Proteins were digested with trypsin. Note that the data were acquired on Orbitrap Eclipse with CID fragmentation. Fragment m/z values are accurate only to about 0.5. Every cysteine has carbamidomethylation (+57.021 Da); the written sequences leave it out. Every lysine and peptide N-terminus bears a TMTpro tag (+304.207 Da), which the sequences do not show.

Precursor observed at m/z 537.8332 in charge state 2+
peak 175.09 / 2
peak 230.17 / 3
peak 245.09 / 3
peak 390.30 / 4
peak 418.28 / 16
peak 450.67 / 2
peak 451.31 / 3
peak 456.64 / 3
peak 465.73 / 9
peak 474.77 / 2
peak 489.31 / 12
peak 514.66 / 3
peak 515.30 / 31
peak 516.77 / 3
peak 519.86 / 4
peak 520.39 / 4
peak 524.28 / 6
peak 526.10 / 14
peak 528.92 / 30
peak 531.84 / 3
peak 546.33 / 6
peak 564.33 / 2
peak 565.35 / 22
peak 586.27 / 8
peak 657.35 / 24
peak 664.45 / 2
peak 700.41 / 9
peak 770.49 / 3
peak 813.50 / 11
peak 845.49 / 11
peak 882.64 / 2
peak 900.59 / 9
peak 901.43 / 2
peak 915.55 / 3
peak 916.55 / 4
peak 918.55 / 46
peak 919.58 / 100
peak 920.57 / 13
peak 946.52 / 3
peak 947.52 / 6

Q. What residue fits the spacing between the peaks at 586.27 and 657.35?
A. Subtraction gives 71.08, which matches the residue mass of alanine (A) (71.04).

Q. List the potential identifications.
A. LAGPGLSR
Chance of being right: 0.99
Could also be: none

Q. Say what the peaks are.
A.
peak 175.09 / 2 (y1)
peak 230.17 / 3 (n/a)
peak 245.09 / 3 (y2-NH3)
peak 390.30 / 4 (a1)
peak 418.28 / 16 (b1)
peak 450.67 / 2 (n/a)
peak 451.31 / 3 (n/a)
peak 456.64 / 3 (n/a)
peak 465.73 / 9 (n/a)
peak 474.77 / 2 (n/a)
peak 489.31 / 12 (b2)
peak 514.66 / 3 (n/a)
peak 515.30 / 31 (n/a)
peak 516.77 / 3 (n/a)
peak 519.86 / 4 (n/a)
peak 520.39 / 4 (n/a)
peak 524.28 / 6 (n/a)
peak 526.10 / 14 (n/a)
peak 528.92 / 30 (precursor-H2O²⁺)
peak 531.84 / 3 (n/a)
peak 546.33 / 6 (b3)
peak 564.33 / 2 (n/a)
peak 565.35 / 22 (n/a)
peak 586.27 / 8 (y6)
peak 657.35 / 24 (y7)
peak 664.45 / 2 (n/a)
peak 700.41 / 9 (b5)
peak 770.49 / 3 (n/a)
peak 813.50 / 11 (b6)
peak 845.49 / 11 (n/a)
peak 882.64 / 2 (b7-H2O)
peak 900.59 / 9 (b7)
peak 901.43 / 2 (b7 isotope)
peak 915.55 / 3 (n/a)
peak 916.55 / 4 (n/a)
peak 918.55 / 46 (n/a)
peak 919.58 / 100 (n/a)
peak 920.57 / 13 (n/a)
peak 946.52 / 3 (n/a)
peak 947.52 / 6 (n/a)